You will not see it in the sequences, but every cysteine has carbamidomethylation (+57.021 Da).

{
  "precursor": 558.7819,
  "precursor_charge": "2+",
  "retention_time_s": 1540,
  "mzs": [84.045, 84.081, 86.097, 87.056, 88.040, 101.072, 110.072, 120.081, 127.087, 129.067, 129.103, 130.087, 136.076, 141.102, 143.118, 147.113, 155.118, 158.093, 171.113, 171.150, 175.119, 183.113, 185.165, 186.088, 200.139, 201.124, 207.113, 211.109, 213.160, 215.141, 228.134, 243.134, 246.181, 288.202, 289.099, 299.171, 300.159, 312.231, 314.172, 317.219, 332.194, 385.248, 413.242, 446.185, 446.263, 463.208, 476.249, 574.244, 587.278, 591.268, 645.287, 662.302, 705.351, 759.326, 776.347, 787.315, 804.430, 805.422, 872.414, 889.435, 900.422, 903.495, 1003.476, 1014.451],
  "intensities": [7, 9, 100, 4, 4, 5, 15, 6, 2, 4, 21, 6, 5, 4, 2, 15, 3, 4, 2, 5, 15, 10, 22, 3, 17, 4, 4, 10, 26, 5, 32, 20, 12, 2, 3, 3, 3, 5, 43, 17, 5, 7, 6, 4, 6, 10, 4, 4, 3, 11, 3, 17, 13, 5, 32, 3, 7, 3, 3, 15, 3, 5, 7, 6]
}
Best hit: ININAQCQR
Conf.: very strong, 99%
Theoretical neutral mass: 1115.5506 Da; Precursor error: -1.2 ppm; Intensity explained: 47%; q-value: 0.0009; Stretches of unproven order: C7-Q8
Fragment ions:
175.12,y1
463.21,y3
591.27,y4
662.30,y5
776.35,y6
889.44,y7
1003.48,y8
228.13,b2
158.09,y1-NH3
446.19,y3-NH3
574.24,y4-NH3
759.33,y6-NH3
211.11,b2-NH3
200.14,a2
186.09,NA internal
289.10,QC internal
299.17,INA internal
84.05,immonium Q-NH3
86.10,immonium L/I
87.06,immonium N
101.07,immonium Q

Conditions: Peptides were produced with trypsin as the protease. The mass spectrometer used was Q Exactive, with HCD as the fragmentation method.